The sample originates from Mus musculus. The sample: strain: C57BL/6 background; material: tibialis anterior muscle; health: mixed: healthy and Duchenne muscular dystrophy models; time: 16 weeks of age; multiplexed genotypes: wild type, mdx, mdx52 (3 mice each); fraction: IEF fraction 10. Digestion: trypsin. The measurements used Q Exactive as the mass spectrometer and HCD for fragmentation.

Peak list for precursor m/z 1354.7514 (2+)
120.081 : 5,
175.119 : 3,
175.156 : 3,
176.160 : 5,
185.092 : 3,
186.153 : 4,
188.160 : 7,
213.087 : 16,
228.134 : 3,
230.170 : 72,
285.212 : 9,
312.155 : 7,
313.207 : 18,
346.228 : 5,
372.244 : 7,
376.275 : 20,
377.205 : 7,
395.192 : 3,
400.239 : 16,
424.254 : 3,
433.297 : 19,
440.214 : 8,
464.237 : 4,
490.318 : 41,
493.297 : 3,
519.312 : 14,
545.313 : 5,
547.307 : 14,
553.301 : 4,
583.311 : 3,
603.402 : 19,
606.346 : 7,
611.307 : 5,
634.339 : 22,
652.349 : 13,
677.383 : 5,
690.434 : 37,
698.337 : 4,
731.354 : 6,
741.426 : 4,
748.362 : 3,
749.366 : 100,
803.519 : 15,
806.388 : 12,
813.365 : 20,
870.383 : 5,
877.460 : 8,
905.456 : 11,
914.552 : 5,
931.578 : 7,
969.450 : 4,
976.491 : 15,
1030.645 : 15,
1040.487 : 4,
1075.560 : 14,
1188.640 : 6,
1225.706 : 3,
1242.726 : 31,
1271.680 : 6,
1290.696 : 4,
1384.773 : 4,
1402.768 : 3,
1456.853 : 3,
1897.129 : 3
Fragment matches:
376.275	y1
433.297	y2
490.318	y3
603.402	y4
690.434	y5
803.519	y6
931.578	y7
1030.645	y8
1242.726	y10
1456.853	y12
377.205	b1
464.237	b2
611.307	b3
698.337	b4
813.365	b5
870.383	b6
969.450	b7
1040.487	b8
914.552	y7-NH3
1225.706	y10-NH3
400.239	b2-CH4SO
547.307	b3-CH4SO
634.339	b4-CH4SO
749.366	b5-CH4SO
806.388	b6-CH4SO
905.456	b7-CH4SO
976.491	b8-CH4SO
1075.560	b9-CH4SO
1188.640	b10-CH4SO
1402.768	b12-CH4SO
583.311	a3
228.134	int. GVA
312.155	int. PDV
440.214	int. PDVQ
553.301	int. PDVQI
120.081	immonium F
230.170	whole tag
Proposed sequence: [+229.1629]-M[+15.9949]SFSN[+0.9840]GVAVLTIPDVQISLGGK[+229.1629] (99%)
PTMs: a TMT 6/10/11-plex tag on the N-terminus, oxidation on M1, deamidation on N5 and a TMT 6/10/11-plex tag on K22
Formula: C115[13C]8H204N26[15N]2O37S
Theoretical neutral mass: 2707.4872 Da
Precursor mass error: +0.4 ppm
Bonds covered: 18 of 21
Precursor neutral mass: 2707.488 Da
Order taken from the database: V9-L10, T11-I12, P13-D14